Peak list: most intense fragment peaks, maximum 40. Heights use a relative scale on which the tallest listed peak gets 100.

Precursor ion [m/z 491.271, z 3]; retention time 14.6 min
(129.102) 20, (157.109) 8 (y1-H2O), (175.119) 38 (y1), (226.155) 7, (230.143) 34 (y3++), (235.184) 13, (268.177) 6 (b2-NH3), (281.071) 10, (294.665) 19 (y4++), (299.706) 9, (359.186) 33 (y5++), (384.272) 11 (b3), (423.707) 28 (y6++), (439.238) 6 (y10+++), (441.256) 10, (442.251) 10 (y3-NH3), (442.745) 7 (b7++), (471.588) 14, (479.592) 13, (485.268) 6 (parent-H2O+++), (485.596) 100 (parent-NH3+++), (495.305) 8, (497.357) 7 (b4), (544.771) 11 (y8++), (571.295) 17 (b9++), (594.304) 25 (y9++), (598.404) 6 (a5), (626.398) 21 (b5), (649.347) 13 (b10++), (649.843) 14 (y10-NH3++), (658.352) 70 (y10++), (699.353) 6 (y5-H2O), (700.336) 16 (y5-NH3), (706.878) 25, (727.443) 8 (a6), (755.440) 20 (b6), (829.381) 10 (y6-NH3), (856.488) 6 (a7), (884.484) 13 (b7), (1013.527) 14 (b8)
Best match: RKVLEEEEQRR (confidence 0.99)
Mods: none
Molecular formula: C60H106N22O21
From protein: Caldesmon (CALD1, Q05682)
Location: 576-586
Taxon: Homo sapiens
Order taken from the database: none

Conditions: Taxon: Homo sapiens. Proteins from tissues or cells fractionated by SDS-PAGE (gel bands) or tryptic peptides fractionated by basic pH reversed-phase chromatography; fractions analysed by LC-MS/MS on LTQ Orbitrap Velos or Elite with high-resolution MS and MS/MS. Sample conditions: clinical group: histologically normal; time: fetal; material: gut; extract: basic reversed-phase peptide fractionation; method: basic reversed-phase fractionation, LTQ Orbitrap Elite; fraction: 05. Enzyme: trypsin. These are HCD spectra.